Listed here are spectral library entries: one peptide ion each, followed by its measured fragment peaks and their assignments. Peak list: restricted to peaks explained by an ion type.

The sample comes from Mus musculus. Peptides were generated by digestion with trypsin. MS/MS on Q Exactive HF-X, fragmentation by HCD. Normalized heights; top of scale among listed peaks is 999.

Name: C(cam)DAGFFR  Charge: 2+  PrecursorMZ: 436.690
120.081 551 immonium F
133.043 519 a1
175.120 633 y1
276.065 353 b2
305.161 148 y2-NH3
322.188 213 y2
469.257 226 y3
526.278 731 y4
597.315 999 y5
712.343 430 y6
Confidence in the match: confident